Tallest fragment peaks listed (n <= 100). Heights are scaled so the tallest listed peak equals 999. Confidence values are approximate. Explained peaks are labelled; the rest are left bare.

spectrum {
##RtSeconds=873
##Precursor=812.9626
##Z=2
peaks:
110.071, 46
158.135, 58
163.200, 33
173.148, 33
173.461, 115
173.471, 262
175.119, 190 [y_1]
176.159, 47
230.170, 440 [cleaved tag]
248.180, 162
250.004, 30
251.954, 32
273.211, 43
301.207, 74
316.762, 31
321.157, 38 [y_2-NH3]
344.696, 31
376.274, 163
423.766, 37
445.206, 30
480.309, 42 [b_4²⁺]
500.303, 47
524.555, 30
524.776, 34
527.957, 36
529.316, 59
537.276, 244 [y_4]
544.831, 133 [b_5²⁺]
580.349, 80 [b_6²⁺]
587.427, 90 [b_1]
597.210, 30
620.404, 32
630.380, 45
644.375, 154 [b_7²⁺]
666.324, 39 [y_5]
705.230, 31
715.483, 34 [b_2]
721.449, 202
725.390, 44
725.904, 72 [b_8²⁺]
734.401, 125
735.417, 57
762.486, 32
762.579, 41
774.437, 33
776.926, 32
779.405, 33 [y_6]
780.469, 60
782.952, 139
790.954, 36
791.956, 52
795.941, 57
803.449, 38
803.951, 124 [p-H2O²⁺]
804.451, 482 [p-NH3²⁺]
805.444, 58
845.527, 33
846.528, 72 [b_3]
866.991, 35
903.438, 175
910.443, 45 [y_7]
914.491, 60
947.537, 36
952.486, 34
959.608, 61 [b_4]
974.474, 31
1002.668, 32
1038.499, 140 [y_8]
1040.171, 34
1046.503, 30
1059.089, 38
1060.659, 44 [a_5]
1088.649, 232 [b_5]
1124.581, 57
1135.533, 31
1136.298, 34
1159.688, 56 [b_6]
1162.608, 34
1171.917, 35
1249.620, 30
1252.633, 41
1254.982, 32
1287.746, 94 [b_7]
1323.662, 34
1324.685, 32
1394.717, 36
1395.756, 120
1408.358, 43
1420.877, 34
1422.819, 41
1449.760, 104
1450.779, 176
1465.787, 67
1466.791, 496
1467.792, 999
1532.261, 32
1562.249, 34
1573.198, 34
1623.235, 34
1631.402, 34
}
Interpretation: [+229.1629]-K[+229.1629]QMIEAQYR
Conf.: almost certain
Competing matches: none in contention
PTMs: a TMT 6/10/11-plex tag on the N-terminus and a TMT 6/10/11-plex tag on K1
Chemical formula: C66[13C]8H123N17[15N]2O19S
Precursor error: -4.1 ppm
Explained intensity: 34%
Bond coverage: 8 of 8
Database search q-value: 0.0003
Taxon: Chaetomium thermophilum
Neutral mass: 1623.911 Da

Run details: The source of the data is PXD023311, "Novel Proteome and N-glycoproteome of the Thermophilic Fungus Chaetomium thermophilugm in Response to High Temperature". Origin (species): Thermochaetoides thermophila. The proteins underwent trypsin digestion. The mass spectrometer used was Q Exactive Plus, with HCD as the fragmentation method.